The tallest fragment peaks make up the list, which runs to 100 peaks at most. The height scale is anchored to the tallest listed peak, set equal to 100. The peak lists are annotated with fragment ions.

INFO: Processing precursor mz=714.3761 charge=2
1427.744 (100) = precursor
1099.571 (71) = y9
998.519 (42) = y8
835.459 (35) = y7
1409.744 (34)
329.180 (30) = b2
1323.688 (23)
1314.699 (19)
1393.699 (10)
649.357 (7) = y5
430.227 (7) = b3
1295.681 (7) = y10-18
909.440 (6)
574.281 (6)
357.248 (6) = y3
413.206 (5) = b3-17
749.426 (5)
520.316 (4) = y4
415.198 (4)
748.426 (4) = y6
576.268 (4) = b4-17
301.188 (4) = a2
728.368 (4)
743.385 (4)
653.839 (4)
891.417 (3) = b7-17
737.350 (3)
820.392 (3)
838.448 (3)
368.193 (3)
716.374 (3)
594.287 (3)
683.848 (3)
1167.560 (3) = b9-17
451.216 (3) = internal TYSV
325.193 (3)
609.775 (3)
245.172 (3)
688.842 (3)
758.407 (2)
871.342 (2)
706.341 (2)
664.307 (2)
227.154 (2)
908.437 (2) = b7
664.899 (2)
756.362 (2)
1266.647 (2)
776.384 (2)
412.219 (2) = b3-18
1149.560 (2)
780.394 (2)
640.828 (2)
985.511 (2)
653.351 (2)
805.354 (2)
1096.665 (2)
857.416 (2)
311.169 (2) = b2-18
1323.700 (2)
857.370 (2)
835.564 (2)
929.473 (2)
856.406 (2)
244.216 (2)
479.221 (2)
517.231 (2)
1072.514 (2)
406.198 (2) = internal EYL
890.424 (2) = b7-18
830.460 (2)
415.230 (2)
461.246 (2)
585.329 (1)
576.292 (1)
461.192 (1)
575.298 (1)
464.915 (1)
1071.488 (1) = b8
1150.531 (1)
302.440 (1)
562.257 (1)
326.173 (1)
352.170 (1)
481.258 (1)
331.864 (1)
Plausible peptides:
1. NK(+86.04)TYSVEYLPK	fairly high, 90%
Modifications: hydroxyisobutyrylation on K2
Elemental formula: C66H102N14O21
Theoretical neutral mass: 1426.7344 Da
Precursor error: +2.3 ppm
Explained intensity: 61%
Cleavages seen: 7 of 10
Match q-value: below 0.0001
From protein: Filamin-B (Flnb, Q80X90)
Species: Mus musculus

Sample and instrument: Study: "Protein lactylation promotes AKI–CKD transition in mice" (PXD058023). Source species: Mus musculus. Sample conditions: material: kidney. Enzymatic digestion was performed using trypsin. Recorded on timsTOF Pro. Note that fragments of known charge are reported as if singly charged.